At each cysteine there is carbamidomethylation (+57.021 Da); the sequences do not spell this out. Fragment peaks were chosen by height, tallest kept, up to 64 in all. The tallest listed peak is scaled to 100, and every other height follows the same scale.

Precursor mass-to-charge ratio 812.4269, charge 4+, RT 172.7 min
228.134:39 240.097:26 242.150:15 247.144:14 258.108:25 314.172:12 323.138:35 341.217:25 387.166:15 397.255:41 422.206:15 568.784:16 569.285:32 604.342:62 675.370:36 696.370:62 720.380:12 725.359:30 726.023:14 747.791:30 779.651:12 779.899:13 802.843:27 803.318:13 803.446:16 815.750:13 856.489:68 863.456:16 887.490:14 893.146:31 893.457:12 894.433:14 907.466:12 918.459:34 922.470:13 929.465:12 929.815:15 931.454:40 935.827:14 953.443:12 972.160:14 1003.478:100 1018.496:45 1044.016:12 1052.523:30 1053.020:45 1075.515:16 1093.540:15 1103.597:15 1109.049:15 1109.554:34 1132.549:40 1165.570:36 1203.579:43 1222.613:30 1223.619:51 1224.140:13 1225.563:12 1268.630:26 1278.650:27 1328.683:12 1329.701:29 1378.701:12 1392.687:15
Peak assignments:
y17++	1003.478
y9	1018.496
y18++	1053.020
y8	931.454
y19++	1109.554
y11	1268.630
internal LLN	341.217
y21+++	815.750
y18-H2O++	1044.016
y12-H2O	1378.701
b3	314.172
Match: LAEQFVLLNLVYETTDKHLSPDGQYVPR picked at isotope +1, probable, 85%
PTMs: none
Protein: Anterior gradient protein 2 homolog (AGR2, O95994)
Species: Homo sapiens
Observed mass: 3245.678 Da (M+1 peak)

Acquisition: The analysed material came from Homo sapiens. Enzyme used for proteolysis: trypsin. These are HCD spectra.